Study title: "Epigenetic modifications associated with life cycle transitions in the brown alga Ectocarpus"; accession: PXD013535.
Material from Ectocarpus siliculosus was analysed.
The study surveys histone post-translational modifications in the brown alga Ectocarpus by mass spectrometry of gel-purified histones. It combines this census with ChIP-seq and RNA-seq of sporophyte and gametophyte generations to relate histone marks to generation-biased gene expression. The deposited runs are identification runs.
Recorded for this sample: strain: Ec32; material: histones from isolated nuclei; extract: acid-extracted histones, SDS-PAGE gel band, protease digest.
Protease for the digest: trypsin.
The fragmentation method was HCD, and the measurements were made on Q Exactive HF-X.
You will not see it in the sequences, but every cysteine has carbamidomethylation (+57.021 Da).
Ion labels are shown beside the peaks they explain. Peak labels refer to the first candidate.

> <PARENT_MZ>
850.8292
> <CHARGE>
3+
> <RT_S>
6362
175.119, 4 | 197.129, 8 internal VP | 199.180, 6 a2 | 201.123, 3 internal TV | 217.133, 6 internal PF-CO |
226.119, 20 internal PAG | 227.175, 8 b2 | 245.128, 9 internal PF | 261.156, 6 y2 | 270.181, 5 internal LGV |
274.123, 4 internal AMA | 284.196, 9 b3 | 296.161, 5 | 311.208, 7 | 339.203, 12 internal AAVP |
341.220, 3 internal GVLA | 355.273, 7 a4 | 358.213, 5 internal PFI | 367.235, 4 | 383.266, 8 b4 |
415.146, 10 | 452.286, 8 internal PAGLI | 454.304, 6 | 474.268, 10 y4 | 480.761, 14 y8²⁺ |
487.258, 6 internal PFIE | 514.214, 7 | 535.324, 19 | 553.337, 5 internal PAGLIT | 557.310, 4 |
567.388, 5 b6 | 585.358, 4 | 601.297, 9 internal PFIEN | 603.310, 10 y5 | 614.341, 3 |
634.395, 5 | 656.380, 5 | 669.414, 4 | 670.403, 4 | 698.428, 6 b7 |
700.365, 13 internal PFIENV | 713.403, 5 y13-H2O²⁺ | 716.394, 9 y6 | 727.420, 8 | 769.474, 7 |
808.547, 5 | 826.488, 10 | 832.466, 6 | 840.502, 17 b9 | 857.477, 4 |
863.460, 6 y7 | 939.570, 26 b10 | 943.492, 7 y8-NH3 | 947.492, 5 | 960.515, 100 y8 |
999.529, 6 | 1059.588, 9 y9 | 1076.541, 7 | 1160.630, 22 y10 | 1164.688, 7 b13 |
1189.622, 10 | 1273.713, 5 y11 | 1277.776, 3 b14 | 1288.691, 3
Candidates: {"LLGVLAMAAVPAGLITVPFIENVNK": 0.99}
Mods: none
Calculated mass: 2549.4655 Da
Backbone bonds with an ion: 17 of 24
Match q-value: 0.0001
Protein: Cytochrome b6-f complex subunit 4 (petD, D1J799)
Protein positions: 95-119
Taxon: Ectocarpus siliculosus